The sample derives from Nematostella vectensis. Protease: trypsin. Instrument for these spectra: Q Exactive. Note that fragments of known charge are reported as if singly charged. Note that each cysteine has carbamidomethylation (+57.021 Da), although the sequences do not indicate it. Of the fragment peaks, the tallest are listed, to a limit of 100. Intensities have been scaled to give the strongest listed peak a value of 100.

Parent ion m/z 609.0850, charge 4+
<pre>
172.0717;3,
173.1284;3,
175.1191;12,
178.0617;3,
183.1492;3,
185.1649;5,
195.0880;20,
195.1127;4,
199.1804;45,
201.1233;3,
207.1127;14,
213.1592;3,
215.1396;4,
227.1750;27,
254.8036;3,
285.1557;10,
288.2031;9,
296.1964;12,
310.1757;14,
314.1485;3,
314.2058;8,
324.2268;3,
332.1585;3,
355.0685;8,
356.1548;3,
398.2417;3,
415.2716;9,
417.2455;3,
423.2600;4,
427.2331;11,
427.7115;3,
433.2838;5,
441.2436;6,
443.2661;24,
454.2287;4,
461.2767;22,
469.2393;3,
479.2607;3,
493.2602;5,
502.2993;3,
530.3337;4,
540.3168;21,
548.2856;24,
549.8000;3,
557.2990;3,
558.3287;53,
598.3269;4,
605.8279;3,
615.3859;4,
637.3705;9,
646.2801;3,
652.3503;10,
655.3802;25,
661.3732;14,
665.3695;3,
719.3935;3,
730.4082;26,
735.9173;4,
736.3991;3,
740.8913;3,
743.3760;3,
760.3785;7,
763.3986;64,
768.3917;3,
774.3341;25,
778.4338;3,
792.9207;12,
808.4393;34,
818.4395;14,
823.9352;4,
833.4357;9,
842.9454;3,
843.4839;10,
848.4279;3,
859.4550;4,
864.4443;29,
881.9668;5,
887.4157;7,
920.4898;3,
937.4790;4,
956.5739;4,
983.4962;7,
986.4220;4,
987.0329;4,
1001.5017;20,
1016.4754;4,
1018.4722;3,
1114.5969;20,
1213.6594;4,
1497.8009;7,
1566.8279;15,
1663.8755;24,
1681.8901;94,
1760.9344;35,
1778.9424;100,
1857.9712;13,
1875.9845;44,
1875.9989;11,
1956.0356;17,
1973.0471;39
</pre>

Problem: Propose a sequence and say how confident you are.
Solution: ILSFPPPPSNGLVLHTPENLYK
P(correct): 99%

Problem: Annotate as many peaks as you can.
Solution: 172.0717 = internal NG, 173.1284 = internal LS-CO, 185.1649 = internal LV-CO, 195.1127 = internal PP, 199.1804 = a2, 201.1233 = internal LS, 213.1592 = internal LV, 227.1750 = b2, 285.1557 = internal NGL, 296.1964 = b3-H2O, 310.1757 = y2, 314.1485 = internal SFP-H2O, 314.2058 = b3, 332.1585 = internal SFP, 356.1548 = internal PSNG, 423.2600 = y3, 433.2838 = a4, 443.2661 = b4-H2O, 454.2287 = internal PENL, 461.2767 = b4, 469.2393 = internal PSNGL, 530.3337 = a5, 540.3168 = b5-H2O, 558.3287 = b5, 598.3269 = y10-H2O++, 637.3705 = b6-H2O, 655.3802 = b6, 740.8913 = y13-NH3++, 763.3986 = y6, 792.9207 = y14++, 864.4443 = y7, 983.4962 = y8-H2O, 987.0329 = y18++, 1001.5017 = y8, 1114.5969 = y9, 1213.6594 = y10, 1497.8009 = y13, 1566.8279 = y14-H2O, 1663.8755 = y15-H2O, 1681.8901 = y15, 1760.9344 = y16-H2O, 1778.9424 = y16, 1857.9712 = y17-H2O, 1875.9989 = y17, 1956.0356 = y18-NH3, 1973.0471 = y18

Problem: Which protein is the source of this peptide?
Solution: Amidohydrolase 3 domain-containing protein (NEMVEDRAFT_v1g240952, A7RVE0), residues 320 to 341; number of other genes with the same peptide: 1.